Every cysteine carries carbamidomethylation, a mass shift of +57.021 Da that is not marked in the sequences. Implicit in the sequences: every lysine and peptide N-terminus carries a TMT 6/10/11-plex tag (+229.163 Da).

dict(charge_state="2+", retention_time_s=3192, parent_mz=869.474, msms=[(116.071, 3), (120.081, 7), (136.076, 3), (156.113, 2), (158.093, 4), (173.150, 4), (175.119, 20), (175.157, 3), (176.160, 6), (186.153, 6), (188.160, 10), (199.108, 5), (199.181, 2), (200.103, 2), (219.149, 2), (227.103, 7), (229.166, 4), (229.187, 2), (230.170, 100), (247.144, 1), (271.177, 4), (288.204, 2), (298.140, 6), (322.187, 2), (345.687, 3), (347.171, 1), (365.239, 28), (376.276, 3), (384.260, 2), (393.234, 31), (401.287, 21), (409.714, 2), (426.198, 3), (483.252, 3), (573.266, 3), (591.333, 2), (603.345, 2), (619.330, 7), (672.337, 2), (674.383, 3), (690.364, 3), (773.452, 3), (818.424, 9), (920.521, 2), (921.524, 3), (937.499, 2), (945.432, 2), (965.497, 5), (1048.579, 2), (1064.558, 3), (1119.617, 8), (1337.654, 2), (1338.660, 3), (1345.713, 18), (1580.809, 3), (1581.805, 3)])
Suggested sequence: YPEAQFVASDILR
Est. probability: 0.99
Runners-up: n/a
Modifications: only the fixed ones | Formula: C77[13C]4H125N18[15N]O23 | Monoisotopic mass: 1736.9300 Da | Intensity explained: 85% | Bonds covered: 10 of 12 | Protein match: DnaJ homolog subfamily C member 7 (Dnajc7, Q9QYI3) | Location: 192-204 | Residues whose order the peaks leave open: P2-E3, S9-D10
Peak labels: 120.081 immonium F, 136.076 immonium Y, 158.093 y1-NH3, 175.119 y1, 199.108 internal PE-CO, 200.103 internal AQ, 219.149 internal FV-CO, 227.103 internal PE, 230.170 cleaved tag, 247.144 internal FV, 271.177 y2-NH3, 288.204 y2, 298.140 internal PEA, 347.171 internal AQF, 365.239 a1, 384.260 y3-NH3, 393.234 b1, 401.287 y3, 426.198 internal PEAQ, 573.266 internal PEAQF, 591.333 a3, 603.345 y5, 619.330 b3, 672.337 internal PEAQFV, 674.383 y6, 690.364 b4, 773.452 y7, 818.424 b5, 920.521 y8, 921.524 y8 iso1, 937.499 a6, 965.497 b6, 1048.579 y9, 1064.558 b7, 1119.617 y10, 1337.654 b10, 1338.660 b10 iso1, 1345.713 y12

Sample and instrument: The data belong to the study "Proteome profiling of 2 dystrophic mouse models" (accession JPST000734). Sample species: Mus musculus. Experimental condition: strain: C57BL/6 background; material: tibialis anterior muscle; health: mixed: healthy and Duchenne muscular dystrophy models; time: 80 weeks of age; multiplexed genotypes: wild type, mdx, mdx52 (3 mice each); fraction: IEF fraction 35. enzyme=trypsin. MS2 spectra: HCD, acquired on Q Exactive.